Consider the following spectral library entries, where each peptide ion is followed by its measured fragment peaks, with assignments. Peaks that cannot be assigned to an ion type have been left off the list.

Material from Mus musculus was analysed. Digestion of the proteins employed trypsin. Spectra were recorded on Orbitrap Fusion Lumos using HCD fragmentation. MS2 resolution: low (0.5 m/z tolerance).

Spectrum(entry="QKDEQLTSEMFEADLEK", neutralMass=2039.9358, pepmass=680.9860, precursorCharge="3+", ions=[
    (120.09,10.6,"imm. F"),
    (129.11,16.0,"y1-H2O or b2++"),
    (147.12,100.0,"y1"),
    (239.12,4.5,"b2-H2O"),
    (240.09,5.7,"b2-NH3"),
    (276.13,5.4,"y2"),
    (389.30,7.3,"y3"),
    (413.38,8.5,"b7-H2O++"),
    (504.33,6.7,"y4"),
    (575.25,14.3,"y5"),
    (576.28,6.3,"y5 iso1"),
    (612.21,4.2,"b5-NH3"),
    (629.30,6.7,"b5"),
    (704.32,23.8,"y6"),
    (705.30,11.0,"y6 iso1"),
    (742.37,8.7,"b6"),
    (825.38,4.3,"b7-H2O"),
    (851.33,32.1,"y7"),
    (852.34,16.9,"y7 iso1"),
    (982.41,12.6,"y8"),
    (983.38,4.9,"y8 iso1")
])
Reliability: firm, 99%

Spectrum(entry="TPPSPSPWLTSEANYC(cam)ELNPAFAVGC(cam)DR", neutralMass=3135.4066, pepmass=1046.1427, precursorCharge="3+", ions=[
    (136.11,24.6,"imm. Y"),
    (171.09,17.2,"a2"),
    (175.11,24.0,"y1"),
    (199.10,15.6,"b2"),
    (290.14,25.5,"y2"),
    (383.18,14.3,"b4"),
    (496.65,14.4,"y9++"),
    (507.15,77.9,"y4"),
    (508.21,11.9,"y4 iso1"),
    (549.20,11.1,"b6-H2O"),
    (567.22,33.3,"b6"),
    (606.18,38.7,"y5"),
    (607.19,8.1,"y5 iso1"),
    (677.17,55.8,"y6"),
    (678.21,14.9,"y6 iso1"),
    (815.03,34.4,"b15++"),
    (824.33,57.1,"y7"),
    (825.37,23.4,"y7 iso1"),
    (832.35,8.7,"b8-H2O"),
    (850.39,22.5,"b8"),
    (851.32,13.6,"b8 iso1"),
    (895.33,23.6,"y8"),
    (896.26,10.2,"y8 iso1"),
    (945.45,8.9,"b9-H2O"),
    (963.43,25.1,"b9"),
    (964.48,9.2,"b9 iso1"),
    (992.35,100.0,"y9"),
    (1106.40,7.8,"y10")
])
Reliability: firm, 99%

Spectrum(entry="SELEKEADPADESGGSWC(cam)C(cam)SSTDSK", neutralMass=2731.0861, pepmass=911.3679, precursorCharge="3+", ions=[
    (129.11,37.4,"y1-H2O"),
    (147.10,29.2,"y1"),
    (159.10,37.8,"imm. W"),
    (189.09,26.2,"a2"),
    (217.08,44.7,"b2"),
    (234.13,37.2,"y2"),
    (330.07,18.1,"b3"),
    (349.10,17.5,"y3"),
    (450.25,21.8,"y4"),
    (459.13,10.9,"b4"),
    (472.75,10.4,"y8++"),
    (500.19,14.6,"b9++"),
    (537.16,26.2,"y5"),
    (624.24,40.7,"y6"),
    (625.20,13.1,"y6 iso1"),
    (698.31,11.6,"b6-H2O"),
    (767.28,11.9,"y7-NH3"),
    (784.25,64.5,"y7"),
    (785.18,15.7,"y7 iso1"),
    (787.38,30.3,"b7"),
    (788.37,13.6,"b7 iso1"),
    (902.39,100.0,"b8"),
    (903.22,49.3,"b8 iso1"),
    (915.95,15.5,"y17++"),
    (944.31,72.7,"y8"),
    (945.32,21.4,"y8 iso1")
])
Reliability: firm, 99%

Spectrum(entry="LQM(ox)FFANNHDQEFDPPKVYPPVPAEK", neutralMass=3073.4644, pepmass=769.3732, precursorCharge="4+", ions=[
    (120.09,4.1,"imm. F"),
    (147.12,5.1,"y1"),
    (225.12,8.7,"b2-NH3"),
    (242.15,18.1,"b2"),
    (258.07,3.0,"y2-H2O"),
    (276.13,5.3,"y2"),
    (389.14,5.6,"b3"),
    (444.18,27.0,"y4"),
    (445.24,7.0,"y4 iso1"),
    (640.34,4.6,"y6"),
    (661.56,100.0,"y12++"),
    (737.34,28.8,"y7"),
    (738.32,13.7,"y7 iso1"),
    (798.46,10.8,"y21+++"),
    (847.22,9.9,"y22+++"),
    (896.39,12.7,"y23+++"),
    (900.47,7.6,"y8"),
    (901.47,4.5,"y8 iso1"),
    (945.45,17.2,"y24+++")
])
Reliability: firm, 99%